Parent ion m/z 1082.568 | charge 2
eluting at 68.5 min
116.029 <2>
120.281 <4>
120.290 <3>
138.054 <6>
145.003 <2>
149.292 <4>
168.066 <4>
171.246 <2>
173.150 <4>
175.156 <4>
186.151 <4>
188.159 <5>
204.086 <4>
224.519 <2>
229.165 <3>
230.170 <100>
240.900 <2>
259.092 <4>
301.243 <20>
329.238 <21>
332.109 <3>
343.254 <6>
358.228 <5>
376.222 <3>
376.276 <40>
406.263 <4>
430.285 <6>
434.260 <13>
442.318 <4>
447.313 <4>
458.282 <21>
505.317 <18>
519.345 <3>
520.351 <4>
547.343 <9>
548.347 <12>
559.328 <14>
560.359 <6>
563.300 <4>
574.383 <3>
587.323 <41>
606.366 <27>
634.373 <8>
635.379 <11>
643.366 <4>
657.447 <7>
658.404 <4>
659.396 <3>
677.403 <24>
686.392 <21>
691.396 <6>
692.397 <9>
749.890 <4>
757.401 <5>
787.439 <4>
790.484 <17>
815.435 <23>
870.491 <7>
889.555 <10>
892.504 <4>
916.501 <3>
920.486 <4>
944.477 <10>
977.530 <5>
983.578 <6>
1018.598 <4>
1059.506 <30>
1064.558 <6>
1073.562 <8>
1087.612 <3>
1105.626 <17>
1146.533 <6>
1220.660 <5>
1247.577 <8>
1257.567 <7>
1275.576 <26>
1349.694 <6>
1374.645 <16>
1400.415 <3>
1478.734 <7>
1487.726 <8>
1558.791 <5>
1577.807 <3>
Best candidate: (+229.16)-VEEVEEDSEVLATEK(+229.16) (confidence 0.99)
Modified residues: a TMT 6/10/11-plex tag on the N-terminus and a TMT 6/10/11-plex tag on K15
Elemental formula: C87[13C]8H156N18[15N]2O36
Calculated monoisotopic mass: 2163.1200 Da
Share of listed intensity explained: 71%
Protein: A-kinase anchor protein 12 (Akap12, Q9WTQ5)
Protein's organism: Mus musculus
Residues whose order the peaks leave open: none
Peak assignments: y_1 = 376.276, y_2 = 505.317, y_3 = 606.366, y_4 = 677.403, y_5 = 790.484, y_6 = 889.555, y_7 = 1018.598, y_8 = 1105.626, y_9 = 1220.660, y_10 = 1349.694, y_11 = 1478.734, y_12 = 1577.807, b_1 = 329.238, b_2 = 458.282, b_3 = 587.323, b_4 = 686.392, b_5 = 815.435, b_6 = 944.477, b_7 = 1059.506, b_8 = 1146.533, b_9 = 1275.576, b_10 = 1374.645, b_11 = 1487.726, y_4-H2O = 659.396, y_8-H2O = 1087.612, b_9-H2O = 1257.567, a_1 = 301.243, a_2 = 430.285, a_3 = 559.328, a_5 = 787.439, a_9 = 1247.577, p-H2O(2+) = 1073.562, int EE = 259.092, int EDS = 332.109, intact tag = 230.170

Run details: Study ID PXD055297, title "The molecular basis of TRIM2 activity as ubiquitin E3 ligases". Species in the dataset: Homo sapiens and Mus musculus. Sample conditions: method: TMT isobaric labelling, high pH reversed-phase fractionation, nanoLC-MS/MS DDA; fraction: fraction 3. The digestion used trypsin. Fragmentation was carried out by HCD.